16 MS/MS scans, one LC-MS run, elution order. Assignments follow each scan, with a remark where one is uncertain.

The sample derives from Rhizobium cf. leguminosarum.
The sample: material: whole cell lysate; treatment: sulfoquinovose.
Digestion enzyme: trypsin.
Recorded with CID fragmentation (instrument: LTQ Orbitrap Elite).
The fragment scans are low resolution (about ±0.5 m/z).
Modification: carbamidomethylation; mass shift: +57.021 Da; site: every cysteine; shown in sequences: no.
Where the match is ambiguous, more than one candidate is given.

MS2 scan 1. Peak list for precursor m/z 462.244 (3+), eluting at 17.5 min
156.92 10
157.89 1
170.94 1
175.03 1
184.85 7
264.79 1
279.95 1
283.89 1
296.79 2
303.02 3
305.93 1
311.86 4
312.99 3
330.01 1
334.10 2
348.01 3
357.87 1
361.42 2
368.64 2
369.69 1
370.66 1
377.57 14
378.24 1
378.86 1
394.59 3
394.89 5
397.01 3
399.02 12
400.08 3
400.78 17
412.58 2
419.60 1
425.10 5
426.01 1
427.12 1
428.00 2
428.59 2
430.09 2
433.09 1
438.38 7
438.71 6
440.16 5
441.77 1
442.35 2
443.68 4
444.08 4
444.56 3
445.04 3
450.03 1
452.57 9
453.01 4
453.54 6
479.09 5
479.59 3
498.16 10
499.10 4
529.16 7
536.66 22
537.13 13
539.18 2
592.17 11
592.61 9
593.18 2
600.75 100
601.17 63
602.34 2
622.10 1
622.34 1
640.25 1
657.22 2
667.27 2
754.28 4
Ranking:
1) ALQDAGATKPEQR [secure, 99%]
Calculated monoisotopic mass: 1383.7106 Da
Explained intensity: 40%
What each peak is:
156.92	a2 or y1-H2O
303.02	y2
400.78	y11 3+
428.00	b4
428.59	b9 2+
443.68	y8 2+
529.16	y4
536.66	y10 2+
592.17	y11-NH3 2+ or y11-H2O 2+
600.75	y11 2+

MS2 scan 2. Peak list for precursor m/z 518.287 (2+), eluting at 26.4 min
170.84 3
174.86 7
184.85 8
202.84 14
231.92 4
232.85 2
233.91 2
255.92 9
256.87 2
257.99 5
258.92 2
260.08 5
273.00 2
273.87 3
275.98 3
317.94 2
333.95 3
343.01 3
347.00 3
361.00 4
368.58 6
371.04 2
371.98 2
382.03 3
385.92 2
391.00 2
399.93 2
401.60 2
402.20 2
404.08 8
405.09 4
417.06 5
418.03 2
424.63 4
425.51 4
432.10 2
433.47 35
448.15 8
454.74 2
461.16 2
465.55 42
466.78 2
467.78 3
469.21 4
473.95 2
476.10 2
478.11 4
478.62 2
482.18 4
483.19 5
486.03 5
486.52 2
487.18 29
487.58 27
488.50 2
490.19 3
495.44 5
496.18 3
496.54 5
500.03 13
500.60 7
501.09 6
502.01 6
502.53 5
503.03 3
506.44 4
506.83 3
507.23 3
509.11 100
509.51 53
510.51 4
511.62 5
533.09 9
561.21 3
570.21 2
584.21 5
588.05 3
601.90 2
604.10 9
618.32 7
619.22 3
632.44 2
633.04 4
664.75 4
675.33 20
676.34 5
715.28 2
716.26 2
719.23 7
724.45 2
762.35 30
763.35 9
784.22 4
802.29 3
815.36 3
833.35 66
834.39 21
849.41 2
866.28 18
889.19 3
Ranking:
1) TTASGGLTLSK [secure, 99%]
Calculated monoisotopic mass: 1034.5608 Da
Explained intensity: 38%
What each peak is:
202.84	b2
255.92	b3-H2O
361.00	b4
448.15	y4
509.11	prec-H2O 2+
570.21	b7-H2O
618.32	y6
619.22	y6 isotope
675.33	y7
676.34	y7 isotope
762.35	y8
763.35	y8 isotope
802.29	b9
815.36	y9-H2O
833.35	y9
834.39	y9 isotope

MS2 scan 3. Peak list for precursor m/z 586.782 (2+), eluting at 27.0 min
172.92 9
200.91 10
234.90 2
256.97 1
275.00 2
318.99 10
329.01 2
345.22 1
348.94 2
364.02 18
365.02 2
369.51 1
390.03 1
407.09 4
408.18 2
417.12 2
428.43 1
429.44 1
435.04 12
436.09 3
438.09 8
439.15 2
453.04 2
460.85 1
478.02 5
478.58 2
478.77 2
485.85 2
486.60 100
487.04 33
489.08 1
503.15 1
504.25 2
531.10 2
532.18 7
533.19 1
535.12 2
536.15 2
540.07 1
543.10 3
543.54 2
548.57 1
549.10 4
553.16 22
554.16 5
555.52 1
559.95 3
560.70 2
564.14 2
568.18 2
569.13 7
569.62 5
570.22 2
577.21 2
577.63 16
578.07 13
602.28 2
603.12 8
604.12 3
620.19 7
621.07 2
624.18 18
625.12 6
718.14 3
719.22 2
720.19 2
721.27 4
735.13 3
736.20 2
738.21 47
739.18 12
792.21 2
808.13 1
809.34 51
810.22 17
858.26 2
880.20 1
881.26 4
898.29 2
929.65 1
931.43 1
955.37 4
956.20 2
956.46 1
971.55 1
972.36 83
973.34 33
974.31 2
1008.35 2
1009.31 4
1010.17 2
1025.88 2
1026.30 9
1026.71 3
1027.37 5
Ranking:
1) SLYANADYQK [secure, 99%]
Calculated monoisotopic mass: 1171.5510 Da
Explained intensity: 79%
What each peak is:
172.92	a2
200.91	b2
364.02	b3
365.02	b3 isotope
407.09	a4
435.04	b4
436.09	b4 isotope
438.09	y3
439.15	y3 isotope
486.60	y8 2+
531.10	b5-H2O
532.18	b5-NH3
533.19	b5-NH3 isotope
536.15	y4-NH3
543.10	y9 2+
549.10	b5
553.16	y4
554.16	y4 isotope
577.63	prec-H2O 2+
602.28	b6-H2O
603.12	b6-NH3
604.12	b6-NH3 isotope
620.19	b6
621.07	b6 isotope
624.18	y5
625.12	y5 isotope
718.14	b7-NH3
721.27	y6-NH3
735.13	b7
736.20	b7 isotope
738.21	y6
739.18	y6 isotope
792.21	y7-NH3
809.34	y7
810.22	y7 isotope
881.26	b8-NH3
955.37	y8-NH3
956.20	y8-NH3 isotope
972.36	y8
973.34	y8 isotope
1009.31	b9-NH3
1010.17	b9-NH3 isotope
1026.30	b9

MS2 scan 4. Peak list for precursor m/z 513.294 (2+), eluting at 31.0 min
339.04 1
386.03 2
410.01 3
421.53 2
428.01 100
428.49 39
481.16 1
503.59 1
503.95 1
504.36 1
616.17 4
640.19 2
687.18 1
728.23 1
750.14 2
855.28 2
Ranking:
1) VAPAAVMPAAK [probable, 90%]
Calculated monoisotopic mass: 1024.5739 Da
Explained intensity: 70%
What each peak is:
339.04	b4
386.03	y4
410.01	b5
428.01	y9 2+
616.17	y6
640.19	b7
855.28	y9

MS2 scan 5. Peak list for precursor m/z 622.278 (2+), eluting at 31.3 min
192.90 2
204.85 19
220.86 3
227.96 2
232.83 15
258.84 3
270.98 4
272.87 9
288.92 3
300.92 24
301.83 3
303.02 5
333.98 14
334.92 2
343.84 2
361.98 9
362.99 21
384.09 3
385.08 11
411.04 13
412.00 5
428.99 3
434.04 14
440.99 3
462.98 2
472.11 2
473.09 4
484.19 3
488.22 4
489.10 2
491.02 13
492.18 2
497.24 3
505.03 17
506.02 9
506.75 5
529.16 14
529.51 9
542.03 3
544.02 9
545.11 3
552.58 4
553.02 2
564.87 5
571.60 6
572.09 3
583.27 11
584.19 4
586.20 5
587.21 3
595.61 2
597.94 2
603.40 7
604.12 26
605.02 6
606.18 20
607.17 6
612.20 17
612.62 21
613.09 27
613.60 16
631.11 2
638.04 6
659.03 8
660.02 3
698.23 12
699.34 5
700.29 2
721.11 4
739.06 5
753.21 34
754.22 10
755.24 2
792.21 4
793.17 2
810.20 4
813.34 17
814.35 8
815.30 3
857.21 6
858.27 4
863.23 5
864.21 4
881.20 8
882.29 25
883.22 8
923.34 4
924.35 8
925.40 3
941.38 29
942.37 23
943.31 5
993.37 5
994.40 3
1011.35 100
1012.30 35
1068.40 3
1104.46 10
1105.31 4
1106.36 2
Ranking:
1) TMEEFTAASEK [secure, 99%]
Calculated monoisotopic mass: 1242.5438 Da
Explained intensity: 48%
What each peak is:
204.85	a2
232.83	b2
333.98	a3
361.98	b3
362.99	y3
434.04	y4
462.98	a4
473.09	b4-H2O
491.02	b4
492.18	b4 isotope
505.03	y5
606.18	y6
607.17	y6 isotope
613.09	prec-H2O 2+
638.04	b5
721.11	b6-H2O
739.06	b6
753.21	y7
754.22	y7 isotope
792.21	b7-H2O
793.17	b7-H2O isotope
810.20	b7
863.23	b8-H2O
881.20	b8
882.29	y8
883.22	y8 isotope
993.37	y9-H2O
994.40	y9-H2O isotope
1011.35	y9
1012.30	y9 isotope

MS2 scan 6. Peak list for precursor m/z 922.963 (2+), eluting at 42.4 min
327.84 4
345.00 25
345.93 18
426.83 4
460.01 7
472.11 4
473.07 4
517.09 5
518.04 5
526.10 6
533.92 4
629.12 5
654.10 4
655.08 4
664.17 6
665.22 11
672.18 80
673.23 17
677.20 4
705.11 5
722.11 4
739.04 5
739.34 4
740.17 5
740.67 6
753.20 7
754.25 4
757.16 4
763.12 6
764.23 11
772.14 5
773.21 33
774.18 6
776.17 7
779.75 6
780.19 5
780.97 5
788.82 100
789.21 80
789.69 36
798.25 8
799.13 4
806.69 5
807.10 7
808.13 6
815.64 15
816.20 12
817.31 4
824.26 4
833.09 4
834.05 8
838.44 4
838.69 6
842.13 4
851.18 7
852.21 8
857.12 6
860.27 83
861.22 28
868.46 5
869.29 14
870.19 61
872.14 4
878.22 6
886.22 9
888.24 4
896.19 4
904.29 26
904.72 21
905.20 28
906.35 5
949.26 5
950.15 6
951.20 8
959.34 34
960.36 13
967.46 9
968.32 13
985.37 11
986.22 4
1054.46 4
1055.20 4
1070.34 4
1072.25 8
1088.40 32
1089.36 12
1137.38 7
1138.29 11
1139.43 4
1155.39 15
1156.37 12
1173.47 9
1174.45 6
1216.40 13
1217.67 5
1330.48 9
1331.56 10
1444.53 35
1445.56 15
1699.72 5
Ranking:
1) ITSVNNQEVSTPDDVVK [secure, 99%]
Calculated monoisotopic mass: 1843.9163 Da
Explained intensity: 45%
What each peak is:
345.00	y3
460.01	y4
629.12	b6
654.10	y6-H2O
672.18	y6
673.23	y6 isotope
739.34	b7-H2O
740.17	b7-NH3
757.16	b7
773.21	y7
774.18	y7 isotope
815.64	y15 2+
860.27	y8
861.22	y8 isotope
869.29	b8-NH3
886.22	b8
959.34	y9
960.36	y9 isotope
967.46	b9-H2O
968.32	b9-NH3
985.37	b9
986.22	b9 isotope
1054.46	b10-H2O
1070.34	y10-H2O
1072.25	b10
1088.40	y10
1089.36	y10 isotope
1155.39	b11-H2O
1173.47	b11
1174.45	b11 isotope
1216.40	y11
1330.48	y12
1444.53	y13
1445.56	y13 isotope

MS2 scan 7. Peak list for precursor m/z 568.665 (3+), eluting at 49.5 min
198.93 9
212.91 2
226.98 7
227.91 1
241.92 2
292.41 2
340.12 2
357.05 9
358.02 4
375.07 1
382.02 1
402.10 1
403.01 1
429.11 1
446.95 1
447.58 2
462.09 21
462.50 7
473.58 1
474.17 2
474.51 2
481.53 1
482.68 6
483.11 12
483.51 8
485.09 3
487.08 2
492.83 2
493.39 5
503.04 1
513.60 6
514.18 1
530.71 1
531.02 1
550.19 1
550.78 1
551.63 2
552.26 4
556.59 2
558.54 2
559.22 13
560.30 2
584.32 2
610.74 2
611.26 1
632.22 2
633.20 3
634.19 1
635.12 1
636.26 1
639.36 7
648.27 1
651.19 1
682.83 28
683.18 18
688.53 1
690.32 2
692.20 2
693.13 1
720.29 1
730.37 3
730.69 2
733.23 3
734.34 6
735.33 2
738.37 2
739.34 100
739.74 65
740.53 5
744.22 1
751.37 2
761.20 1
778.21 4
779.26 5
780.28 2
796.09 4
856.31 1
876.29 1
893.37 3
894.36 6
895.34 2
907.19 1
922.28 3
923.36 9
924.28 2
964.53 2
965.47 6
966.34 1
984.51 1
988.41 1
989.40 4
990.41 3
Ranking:
1) LLISGVHPTTTPAQIR [probable, 95%]
Calculated monoisotopic mass: 1702.9730 Da
Explained intensity: 31%
What each peak is:
226.98	b2
492.83	y9 2+
639.36	y12 2+
682.83	y13 2+
739.34	y14 2+
796.09	y15 2+

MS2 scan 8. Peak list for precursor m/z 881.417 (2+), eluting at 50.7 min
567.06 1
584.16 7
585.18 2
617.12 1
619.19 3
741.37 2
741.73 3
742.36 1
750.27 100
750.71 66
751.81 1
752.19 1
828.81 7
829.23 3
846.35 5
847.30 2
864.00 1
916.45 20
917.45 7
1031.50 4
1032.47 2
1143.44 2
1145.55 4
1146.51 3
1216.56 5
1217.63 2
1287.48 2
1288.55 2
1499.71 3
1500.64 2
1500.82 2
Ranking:
1) YVPDAANDPSLSEVER [probable, 90%]
Calculated monoisotopic mass: 1760.8217 Da
Explained intensity: 64%
What each peak is:
619.19	y5
741.37	y14-H2O 2+
750.27	y14 2+
829.23	b8-NH3
846.35	b8
847.30	b8 isotope
916.45	y8
917.45	y8 isotope
1031.50	y9
1032.47	y9 isotope
1143.44	b11
1145.55	y10
1146.51	y10 isotope
1216.56	y11
1217.63	y11 isotope
1287.48	y12
1499.71	y14
1500.64	y14 isotope

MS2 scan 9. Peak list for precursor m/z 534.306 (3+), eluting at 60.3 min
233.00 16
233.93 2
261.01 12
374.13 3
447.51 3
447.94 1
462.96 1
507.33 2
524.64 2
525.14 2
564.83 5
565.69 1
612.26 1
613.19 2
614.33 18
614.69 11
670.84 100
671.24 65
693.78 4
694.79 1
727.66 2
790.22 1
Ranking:
1) FIIVDSVVDKPNVR [probable, 90%]
Calculated monoisotopic mass: 1599.8984 Da
Explained intensity: 62%
What each peak is:
233.00	a2
261.01	b2
374.13	b3
447.51	y12 3+
564.83	y10 2+
614.33	y11 2+
670.84	y12 2+
727.66	y13 2+

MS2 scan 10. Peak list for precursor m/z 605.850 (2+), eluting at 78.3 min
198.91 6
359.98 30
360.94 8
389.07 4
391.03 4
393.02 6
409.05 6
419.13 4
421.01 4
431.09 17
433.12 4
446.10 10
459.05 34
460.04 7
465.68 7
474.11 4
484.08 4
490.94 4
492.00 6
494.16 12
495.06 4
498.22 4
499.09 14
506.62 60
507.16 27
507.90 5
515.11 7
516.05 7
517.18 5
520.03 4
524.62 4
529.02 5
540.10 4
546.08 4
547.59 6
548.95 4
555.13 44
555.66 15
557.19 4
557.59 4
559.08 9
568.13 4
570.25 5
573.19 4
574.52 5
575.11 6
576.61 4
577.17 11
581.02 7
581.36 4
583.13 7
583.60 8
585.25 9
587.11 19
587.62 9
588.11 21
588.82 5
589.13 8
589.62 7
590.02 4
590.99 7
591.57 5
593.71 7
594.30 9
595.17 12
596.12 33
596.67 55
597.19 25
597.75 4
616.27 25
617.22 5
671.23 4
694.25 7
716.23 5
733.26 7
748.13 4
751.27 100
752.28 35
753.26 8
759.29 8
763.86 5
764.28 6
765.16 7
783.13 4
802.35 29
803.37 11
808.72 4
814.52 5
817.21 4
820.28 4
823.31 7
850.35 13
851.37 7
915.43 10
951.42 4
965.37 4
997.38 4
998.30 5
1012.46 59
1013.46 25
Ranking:
1) TPPLWGIGLTR [secure, 99%]
Calculated monoisotopic mass: 1209.6870 Da
Explained intensity: 32%
What each peak is:
389.07	y3
446.10	y4
506.62	y9 2+
555.13	y10 2+
577.17	b5-H2O
595.17	b5
596.67	prec-H2O 2+
616.27	y6
617.22	y6 isotope
802.35	y7
803.37	y7 isotope
915.43	y8
1012.46	y9
1013.46	y9 isotope

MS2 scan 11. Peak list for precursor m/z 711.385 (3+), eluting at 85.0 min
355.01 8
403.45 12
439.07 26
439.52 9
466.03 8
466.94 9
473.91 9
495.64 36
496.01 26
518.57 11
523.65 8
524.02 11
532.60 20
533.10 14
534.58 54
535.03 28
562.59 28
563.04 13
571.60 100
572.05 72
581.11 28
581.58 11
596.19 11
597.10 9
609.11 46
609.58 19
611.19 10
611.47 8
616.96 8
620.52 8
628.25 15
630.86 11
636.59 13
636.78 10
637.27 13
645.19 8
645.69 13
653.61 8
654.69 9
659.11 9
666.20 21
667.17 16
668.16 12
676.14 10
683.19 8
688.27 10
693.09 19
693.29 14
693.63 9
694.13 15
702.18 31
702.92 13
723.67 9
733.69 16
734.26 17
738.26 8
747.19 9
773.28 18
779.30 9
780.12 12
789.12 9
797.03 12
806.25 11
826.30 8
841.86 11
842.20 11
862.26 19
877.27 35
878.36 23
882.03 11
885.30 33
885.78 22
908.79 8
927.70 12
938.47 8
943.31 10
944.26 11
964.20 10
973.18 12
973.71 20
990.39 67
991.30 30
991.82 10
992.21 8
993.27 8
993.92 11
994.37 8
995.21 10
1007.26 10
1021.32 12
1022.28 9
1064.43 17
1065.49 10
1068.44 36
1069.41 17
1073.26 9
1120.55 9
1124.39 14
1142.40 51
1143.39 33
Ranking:
1) KGPAPQNLAIPTFSFLSDTK [favoured, 80%]
2) KGPAPQNLAIPTFSFISDTK [outside chance, 15%]
What each peak is for the first candidate:
495.64	b10 2+
563.04	y5
571.60	y10 2+
628.25	y11 2+
806.25	b8
841.86	b16 2+ or y15 2+
877.27	b9
878.36	b9 isotope
885.30	b17 2+
944.26	y8
990.39	b10
991.30	b10 isotope
1142.40	y10
1143.39	y10 isotope

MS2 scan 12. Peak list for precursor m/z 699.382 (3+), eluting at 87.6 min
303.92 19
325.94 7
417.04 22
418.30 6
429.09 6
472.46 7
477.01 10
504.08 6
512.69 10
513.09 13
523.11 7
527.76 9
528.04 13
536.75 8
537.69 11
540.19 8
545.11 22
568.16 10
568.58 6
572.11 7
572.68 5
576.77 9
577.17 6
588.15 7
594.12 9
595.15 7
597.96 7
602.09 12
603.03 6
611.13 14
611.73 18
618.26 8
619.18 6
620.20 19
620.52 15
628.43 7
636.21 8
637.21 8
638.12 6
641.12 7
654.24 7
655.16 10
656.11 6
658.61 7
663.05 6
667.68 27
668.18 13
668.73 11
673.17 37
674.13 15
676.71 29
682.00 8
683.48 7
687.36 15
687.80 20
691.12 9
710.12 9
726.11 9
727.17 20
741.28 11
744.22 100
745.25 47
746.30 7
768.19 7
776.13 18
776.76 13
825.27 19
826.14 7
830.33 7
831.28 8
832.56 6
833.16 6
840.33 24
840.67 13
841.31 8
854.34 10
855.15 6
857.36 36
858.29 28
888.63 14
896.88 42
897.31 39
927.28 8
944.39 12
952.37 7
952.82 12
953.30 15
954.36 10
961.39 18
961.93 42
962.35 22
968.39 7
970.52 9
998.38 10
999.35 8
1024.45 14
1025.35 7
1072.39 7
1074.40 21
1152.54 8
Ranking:
1) KPEVDATLVAQSIAQQLER [secure, 99%]
Calculated monoisotopic mass: 2095.1273 Da
Explained intensity: 47%
What each peak is:
303.92	y2
417.04	y3
429.09	y7 2+
477.01	b9 2+
513.09	b10 2+
536.75	y9 2+
545.11	y4
572.11	y10 2+
576.77	b11 2+
620.20	b12 2+
655.16	y5-H2O
673.17	y5
674.13	y5 isotope
676.71	b13 2+
727.17	y6-NH3
741.28	b7
744.22	y6
745.25	y6 isotope
776.76	b15 2+
840.33	b16 2+ or y7-NH3
854.34	b8
855.15	b8 isotope
857.36	y7
896.88	b17 2+
944.39	y8
953.30	b9
954.36	b9 isotope
961.93	b18 2+
1024.45	b10
1025.35	b10 isotope
1072.39	y9
1152.54	b11

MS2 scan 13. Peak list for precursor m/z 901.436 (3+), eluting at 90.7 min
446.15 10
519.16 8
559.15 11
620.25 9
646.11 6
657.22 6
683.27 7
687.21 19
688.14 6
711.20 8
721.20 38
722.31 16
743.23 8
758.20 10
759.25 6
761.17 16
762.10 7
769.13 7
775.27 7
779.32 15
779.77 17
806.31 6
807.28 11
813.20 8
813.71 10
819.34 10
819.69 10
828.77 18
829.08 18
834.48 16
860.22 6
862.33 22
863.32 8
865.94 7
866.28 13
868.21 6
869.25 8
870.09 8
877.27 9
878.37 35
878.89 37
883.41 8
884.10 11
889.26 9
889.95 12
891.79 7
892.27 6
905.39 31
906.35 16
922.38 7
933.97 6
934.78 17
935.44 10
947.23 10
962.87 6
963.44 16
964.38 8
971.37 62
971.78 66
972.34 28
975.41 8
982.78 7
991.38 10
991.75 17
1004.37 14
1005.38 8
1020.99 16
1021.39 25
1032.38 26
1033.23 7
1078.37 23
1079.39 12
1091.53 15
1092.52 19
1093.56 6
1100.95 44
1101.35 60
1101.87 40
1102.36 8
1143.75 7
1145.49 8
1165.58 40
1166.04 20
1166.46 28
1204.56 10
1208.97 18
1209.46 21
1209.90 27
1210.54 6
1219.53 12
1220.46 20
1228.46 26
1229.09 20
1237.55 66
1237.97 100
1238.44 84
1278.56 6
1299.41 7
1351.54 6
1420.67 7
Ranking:
1) DLGSECVWVVHGDGLDEITTTGITK [secure, 99%]
Calculated monoisotopic mass: 2701.2905 Da
Explained intensity: 37%
What each peak is:
620.25	y6
711.20	y14 2+
721.20	y7
722.31	y7 isotope
743.23	b7-H2O
761.17	b7
762.10	b7 isotope
779.77	y15 2+
829.08	y16 2+
834.48	y8
878.89	y17 2+
934.78	b17 2+
947.23	b8
963.44	y9
964.38	y9 isotope
971.78	y18 2+
991.75	b18 2+
1021.39	y19 2+
1078.37	y10
1079.39	y10 isotope
1101.35	y20 2+
1145.49	b10
1165.58	y21 2+
1209.46	y22 2+
1228.46	b23 2+ or y23-H2O 2+
1237.97	y23 2+
1278.56	b24 2+
1420.67	y14

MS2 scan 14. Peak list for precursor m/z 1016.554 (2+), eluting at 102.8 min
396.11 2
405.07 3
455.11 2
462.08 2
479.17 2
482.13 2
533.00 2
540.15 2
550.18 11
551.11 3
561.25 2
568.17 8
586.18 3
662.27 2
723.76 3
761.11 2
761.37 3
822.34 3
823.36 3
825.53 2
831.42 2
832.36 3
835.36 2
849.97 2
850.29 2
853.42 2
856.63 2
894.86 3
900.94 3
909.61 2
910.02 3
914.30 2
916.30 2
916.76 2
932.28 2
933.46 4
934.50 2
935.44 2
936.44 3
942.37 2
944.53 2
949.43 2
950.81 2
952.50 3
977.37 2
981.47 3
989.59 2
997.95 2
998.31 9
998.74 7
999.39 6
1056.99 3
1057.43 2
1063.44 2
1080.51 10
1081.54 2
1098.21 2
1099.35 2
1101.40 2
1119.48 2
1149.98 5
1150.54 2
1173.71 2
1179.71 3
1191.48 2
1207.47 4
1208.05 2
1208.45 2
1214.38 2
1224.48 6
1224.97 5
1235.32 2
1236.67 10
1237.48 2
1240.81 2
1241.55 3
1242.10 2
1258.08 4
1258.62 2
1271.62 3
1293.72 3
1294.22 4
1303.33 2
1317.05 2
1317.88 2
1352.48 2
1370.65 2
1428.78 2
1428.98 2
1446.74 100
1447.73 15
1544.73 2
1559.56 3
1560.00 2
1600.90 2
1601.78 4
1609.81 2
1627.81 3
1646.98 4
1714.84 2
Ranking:
1) NVTASIPLGVFTAVTGVSGGGK [secure, 99%]
Calculated monoisotopic mass: 2031.1001 Da
Explained intensity: 49%
What each peak is:
405.07	y5
568.17	b6-H2O
586.18	b6
662.27	y8
761.37	y9
832.36	y10
853.42	b9
910.02	y20 2+
933.46	y11
935.44	b10-NH3
952.50	b10
1080.51	y12
1179.71	y13
1236.67	y14
1237.48	y14 isotope
1271.62	b13
1428.78	y16-H2O
1446.74	y16
1447.73	y16 isotope
1609.81	b17-H2O
1627.81	b17
1646.98	y18

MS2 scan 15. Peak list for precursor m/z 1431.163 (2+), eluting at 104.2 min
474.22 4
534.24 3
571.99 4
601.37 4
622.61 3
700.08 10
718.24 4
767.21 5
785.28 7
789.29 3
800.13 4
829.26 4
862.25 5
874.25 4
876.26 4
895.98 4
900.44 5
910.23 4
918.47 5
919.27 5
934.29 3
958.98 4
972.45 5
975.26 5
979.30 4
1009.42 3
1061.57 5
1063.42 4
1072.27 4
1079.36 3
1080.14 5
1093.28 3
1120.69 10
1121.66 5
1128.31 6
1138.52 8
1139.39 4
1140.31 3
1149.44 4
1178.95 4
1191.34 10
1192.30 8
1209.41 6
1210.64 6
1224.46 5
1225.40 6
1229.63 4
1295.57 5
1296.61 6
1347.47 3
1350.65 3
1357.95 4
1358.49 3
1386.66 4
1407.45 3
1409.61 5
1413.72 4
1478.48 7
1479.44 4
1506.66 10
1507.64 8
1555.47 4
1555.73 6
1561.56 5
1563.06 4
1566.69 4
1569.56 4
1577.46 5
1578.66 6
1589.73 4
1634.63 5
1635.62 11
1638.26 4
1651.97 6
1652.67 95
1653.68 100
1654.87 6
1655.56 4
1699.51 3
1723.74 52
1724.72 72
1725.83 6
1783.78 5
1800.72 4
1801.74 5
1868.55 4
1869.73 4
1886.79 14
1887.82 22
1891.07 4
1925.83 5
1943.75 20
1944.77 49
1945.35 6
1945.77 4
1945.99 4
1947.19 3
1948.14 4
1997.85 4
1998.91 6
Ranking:
1) AGFETLVEAGYAPEMAYFECLHEVK [secure, 99%]
Calculated monoisotopic mass: 2860.3088 Da
Explained intensity: 44%
What each peak is:
601.37	b6-H2O
718.24	b7
785.28	y6
900.44	b9-H2O
918.47	b9
1061.57	y8
1138.52	b11
1139.39	b11 isotope
1224.46	y9
1295.57	y10
1409.61	y11-NH3
1555.73	y12
1566.69	b15
1634.63	y13-H2O
1635.62	y13-NH3
1652.67	y13
1653.68	y13 isotope
1723.74	y14
1800.72	b17
1801.74	b17 isotope
1886.79	y15
1925.83	y16-H2O
1943.75	y16
1997.85	y17-NH3
1998.91	y17-NH3 isotope

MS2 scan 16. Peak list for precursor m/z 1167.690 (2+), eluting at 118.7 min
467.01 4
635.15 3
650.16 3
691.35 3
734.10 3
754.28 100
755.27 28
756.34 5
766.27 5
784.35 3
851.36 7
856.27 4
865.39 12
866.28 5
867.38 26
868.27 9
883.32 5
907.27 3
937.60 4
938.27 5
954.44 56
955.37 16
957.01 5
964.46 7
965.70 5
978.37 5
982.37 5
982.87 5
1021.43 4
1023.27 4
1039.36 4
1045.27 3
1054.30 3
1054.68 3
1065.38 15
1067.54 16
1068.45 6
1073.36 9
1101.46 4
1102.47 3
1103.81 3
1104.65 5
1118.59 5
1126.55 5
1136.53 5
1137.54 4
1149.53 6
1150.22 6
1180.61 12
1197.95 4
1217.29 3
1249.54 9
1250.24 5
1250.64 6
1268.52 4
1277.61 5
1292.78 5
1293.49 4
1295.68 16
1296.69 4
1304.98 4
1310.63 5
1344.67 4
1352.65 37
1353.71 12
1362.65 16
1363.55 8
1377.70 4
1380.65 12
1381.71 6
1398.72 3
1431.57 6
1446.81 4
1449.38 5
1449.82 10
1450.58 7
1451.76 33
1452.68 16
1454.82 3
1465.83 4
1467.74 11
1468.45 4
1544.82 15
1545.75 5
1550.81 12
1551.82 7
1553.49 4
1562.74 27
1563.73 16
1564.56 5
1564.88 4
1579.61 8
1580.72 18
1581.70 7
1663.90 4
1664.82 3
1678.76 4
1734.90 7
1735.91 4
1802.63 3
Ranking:
1) LGTVGGTALIVGDLISLPIQQLR [probable, 90%]
Calculated monoisotopic mass: 2333.3682 Da
Explained intensity: 64%
What each peak is:
754.28	y6
755.27	y6 isotope
865.39	b10-H2O
866.28	b10-H2O isotope
867.38	y7
868.27	y7 isotope
883.32	b10
954.44	y8
955.37	y8 isotope
964.46	b11-H2O
1021.43	b12-H2O
1067.54	y9
1068.45	y9 isotope
1126.55	a13
1136.53	b13-H2O
1137.54	b13-H2O isotope
1180.61	y10
1249.54	b14-H2O
1277.61	y11-H2O
1295.68	y11
1296.69	y11 isotope
1352.65	y12
1353.71	y12 isotope
1362.65	b15-H2O
1363.55	b15-H2O isotope
1380.65	b15
1381.71	b15 isotope
1449.82	b16-H2O
1451.76	y13
1452.68	y13 isotope
1467.74	b16
1562.74	b17-H2O
1563.73	b17-H2O isotope
1580.72	b17
1581.70	b17 isotope